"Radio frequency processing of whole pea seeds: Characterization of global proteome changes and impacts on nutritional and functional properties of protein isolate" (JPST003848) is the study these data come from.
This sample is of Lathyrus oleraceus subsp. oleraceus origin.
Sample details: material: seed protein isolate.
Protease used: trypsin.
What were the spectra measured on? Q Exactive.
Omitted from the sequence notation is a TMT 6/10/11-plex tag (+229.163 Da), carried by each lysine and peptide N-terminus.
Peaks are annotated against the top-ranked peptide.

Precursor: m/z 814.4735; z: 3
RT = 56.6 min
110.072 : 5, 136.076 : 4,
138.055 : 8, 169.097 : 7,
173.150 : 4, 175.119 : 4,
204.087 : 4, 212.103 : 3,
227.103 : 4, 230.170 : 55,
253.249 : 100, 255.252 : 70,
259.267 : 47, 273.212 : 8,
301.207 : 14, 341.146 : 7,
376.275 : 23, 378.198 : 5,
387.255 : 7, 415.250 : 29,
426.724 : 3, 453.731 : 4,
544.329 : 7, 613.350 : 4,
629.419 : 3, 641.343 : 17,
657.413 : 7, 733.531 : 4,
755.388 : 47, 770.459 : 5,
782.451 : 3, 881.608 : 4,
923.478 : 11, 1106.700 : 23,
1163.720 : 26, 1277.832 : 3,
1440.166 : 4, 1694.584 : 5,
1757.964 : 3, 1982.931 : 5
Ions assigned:
ion	m/z
intact tag	230.17
b5	755.39
b2	415.25
y6	1163.72
y1	376.28
y5	1106.70
b4	641.34
b1	301.21
b7	923.48
a1	273.21
internal NPE	341.15
a2	387.26
a4	613.35
y2	733.53
Ranked matches: {"ANPENPAIELGPEFKK": "very high"}
PTMs: only the fixed ones; Elemental formula: C103[13C]12H184N23[15N]3O31; Precursor error: +2.1 ppm; Bonds covered: 9 of 15; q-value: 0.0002; Source protein: UTP--glucose-1-phosphate uridylyltransferase (KIW84_021447, A0A9D4Y9Y0); Measured neutral mass: 2440.399 Da